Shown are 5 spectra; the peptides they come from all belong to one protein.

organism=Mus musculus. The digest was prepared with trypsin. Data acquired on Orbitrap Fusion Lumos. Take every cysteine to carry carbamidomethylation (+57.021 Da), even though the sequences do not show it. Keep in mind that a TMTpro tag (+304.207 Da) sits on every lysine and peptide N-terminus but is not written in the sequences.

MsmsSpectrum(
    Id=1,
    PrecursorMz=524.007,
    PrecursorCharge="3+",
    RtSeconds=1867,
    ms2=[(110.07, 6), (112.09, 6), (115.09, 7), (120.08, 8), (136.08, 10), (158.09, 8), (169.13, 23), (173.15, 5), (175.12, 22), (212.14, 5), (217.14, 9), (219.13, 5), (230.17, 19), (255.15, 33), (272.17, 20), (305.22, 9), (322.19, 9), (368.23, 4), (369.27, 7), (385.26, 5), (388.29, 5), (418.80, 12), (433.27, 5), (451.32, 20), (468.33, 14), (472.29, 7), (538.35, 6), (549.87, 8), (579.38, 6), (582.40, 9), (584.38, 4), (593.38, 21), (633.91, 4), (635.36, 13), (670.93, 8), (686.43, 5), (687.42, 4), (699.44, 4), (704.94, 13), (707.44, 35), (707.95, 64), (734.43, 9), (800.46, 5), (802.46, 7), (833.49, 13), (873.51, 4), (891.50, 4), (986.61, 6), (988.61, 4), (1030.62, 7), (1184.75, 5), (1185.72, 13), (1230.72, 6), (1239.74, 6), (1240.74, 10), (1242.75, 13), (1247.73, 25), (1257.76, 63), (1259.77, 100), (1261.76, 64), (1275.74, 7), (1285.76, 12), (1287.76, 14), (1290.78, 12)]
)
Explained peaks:
112.09	imm(R-NH3)
136.08	imm(Y)
158.09	y1-NH3+
175.12	y1+
255.15	y2-NH3+
272.17	y2+
305.22	intact tag
368.23	y3-NH3+
369.27	b1++
385.26	y3+
418.80	b2++
468.33	b3++
472.29	y4+
549.87	b4++
584.38	b5-H2O++
593.38	b5++
635.36	y5+
734.43	y6+
833.49	y7+
Match: KVVYSLPR - 0.99

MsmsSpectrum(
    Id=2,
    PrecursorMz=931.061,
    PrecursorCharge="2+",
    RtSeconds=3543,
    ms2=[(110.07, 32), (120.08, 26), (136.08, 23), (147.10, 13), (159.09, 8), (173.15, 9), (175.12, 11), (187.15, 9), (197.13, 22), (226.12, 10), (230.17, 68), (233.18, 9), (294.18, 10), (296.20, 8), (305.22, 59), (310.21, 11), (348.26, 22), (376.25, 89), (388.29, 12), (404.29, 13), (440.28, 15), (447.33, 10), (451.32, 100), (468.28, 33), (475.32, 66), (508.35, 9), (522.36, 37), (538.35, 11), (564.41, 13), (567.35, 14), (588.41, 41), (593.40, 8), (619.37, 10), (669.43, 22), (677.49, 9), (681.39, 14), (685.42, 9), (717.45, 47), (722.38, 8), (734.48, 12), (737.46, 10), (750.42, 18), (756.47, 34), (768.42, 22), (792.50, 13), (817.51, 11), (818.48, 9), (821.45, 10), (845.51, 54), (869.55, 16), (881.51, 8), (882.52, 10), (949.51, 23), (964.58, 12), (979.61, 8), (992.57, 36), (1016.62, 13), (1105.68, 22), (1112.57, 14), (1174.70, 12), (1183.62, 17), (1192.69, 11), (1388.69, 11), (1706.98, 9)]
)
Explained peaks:
120.08	imm(F)
305.22	intact tag
348.26	a1+
376.25	b1+
447.33	a2+
451.32	y1+
475.32	b2+
522.36	y2+
588.41	b3+
669.43	y3+
717.45	b4+
756.47	y4+
817.51	a5+
845.51	b5+
869.55	y5+
964.58	a6+
992.57	b6+
1016.62	y6+
1105.68	b7+
1174.70	b8-H2O+
1192.69	b8+
Match: AVLEQFLSFAK - 0.99

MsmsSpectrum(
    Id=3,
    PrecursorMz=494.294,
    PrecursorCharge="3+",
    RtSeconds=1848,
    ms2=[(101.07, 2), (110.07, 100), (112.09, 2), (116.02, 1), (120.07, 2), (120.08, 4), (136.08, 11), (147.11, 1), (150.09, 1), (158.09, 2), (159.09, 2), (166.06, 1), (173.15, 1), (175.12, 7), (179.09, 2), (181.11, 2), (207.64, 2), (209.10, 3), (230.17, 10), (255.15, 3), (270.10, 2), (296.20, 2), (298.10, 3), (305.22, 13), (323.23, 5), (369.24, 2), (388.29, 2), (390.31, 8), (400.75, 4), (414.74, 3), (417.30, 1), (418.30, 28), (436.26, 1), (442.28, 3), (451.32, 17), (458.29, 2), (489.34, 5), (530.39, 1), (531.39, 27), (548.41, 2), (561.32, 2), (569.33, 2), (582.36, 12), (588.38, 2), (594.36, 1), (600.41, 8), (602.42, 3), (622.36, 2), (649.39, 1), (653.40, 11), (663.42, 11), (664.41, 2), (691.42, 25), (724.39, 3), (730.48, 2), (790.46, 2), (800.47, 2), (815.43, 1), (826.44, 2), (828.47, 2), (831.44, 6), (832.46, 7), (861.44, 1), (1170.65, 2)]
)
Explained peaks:
110.07	imm(H)
181.11	int(HA-CO)
209.10	int(HA)
270.10	int(CH-CO)
298.10	int(CH)
305.22	intact tag
390.31	a1+
414.74	b4++
418.30	b1+
451.32	y1+
531.39	b2+
582.36	y2+
653.40	y3+
663.42	a3+
691.42	b3+
790.46	y4+
828.47	b4+
Match: LLCHAMK - 0.99

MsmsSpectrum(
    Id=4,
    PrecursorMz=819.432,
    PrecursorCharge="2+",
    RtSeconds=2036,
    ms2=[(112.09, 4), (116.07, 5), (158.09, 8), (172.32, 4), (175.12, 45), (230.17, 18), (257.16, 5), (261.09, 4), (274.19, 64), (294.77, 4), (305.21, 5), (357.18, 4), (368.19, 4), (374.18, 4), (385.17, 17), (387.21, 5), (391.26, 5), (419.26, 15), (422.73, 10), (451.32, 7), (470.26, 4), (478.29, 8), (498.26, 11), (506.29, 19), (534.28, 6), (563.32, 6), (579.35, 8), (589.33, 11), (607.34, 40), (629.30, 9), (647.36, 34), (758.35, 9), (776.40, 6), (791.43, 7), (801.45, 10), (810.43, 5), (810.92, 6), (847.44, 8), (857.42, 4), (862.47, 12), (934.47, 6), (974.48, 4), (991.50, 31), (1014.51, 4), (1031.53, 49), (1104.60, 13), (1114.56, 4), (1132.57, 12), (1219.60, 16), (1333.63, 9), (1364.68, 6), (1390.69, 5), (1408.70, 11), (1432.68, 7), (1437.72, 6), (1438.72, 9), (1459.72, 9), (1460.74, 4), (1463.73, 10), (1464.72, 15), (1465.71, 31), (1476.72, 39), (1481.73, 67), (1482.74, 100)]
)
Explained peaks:
112.09	imm(R-NH3)
158.09	y1-NH3+
175.12	y1+
257.16	y2-NH3+
261.09	int(ME)
274.19	y2+
374.18	int(ELM)
385.17	int(PSAE)
391.26	a1+
419.26	b1+
478.29	a2+
498.26	int(PSAEL)
506.29	b2+
534.28	y4+
579.35	a3+
589.33	b3-H2O+
607.34	b3+
629.30	int(PSAELM)
647.36	y5+
776.40	y6+
791.43	b5+
810.43	parent-H2O++
810.92	parent-NH3++
847.44	y7+
862.47	b6+
934.47	y8+
974.48	b7-NH3+
991.50	b7+
1014.51	y9-NH3+
1031.53	y9+
1104.60	b8+
1114.56	y10-H2O+
1132.57	y10+
1219.60	y11+
1364.68	b10+
1463.73	b11+
1464.72	b11+ 13C
Match: NSTPSAELMEVR - 0.99

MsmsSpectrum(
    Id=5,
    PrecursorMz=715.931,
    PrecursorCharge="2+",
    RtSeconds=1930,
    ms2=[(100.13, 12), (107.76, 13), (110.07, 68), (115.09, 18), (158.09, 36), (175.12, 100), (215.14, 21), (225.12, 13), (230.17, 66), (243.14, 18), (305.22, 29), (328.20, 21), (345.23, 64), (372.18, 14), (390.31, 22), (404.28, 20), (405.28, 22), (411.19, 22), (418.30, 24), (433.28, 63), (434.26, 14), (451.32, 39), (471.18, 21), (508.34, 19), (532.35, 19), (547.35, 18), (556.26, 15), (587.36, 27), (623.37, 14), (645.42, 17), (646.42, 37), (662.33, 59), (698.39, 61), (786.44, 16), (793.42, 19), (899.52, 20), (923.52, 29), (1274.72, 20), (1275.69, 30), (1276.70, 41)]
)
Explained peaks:
305.22	intact tag
405.28	a1+
433.28	b1+
451.32	y1+
508.34	y2+
532.35	b2+
623.37	y3+
786.44	y4+
899.52	y5+
923.52	b5+
Match: QVLYDGK - 0.99

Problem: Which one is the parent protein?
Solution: Neurobeachin (Nbea, Q9EPN1).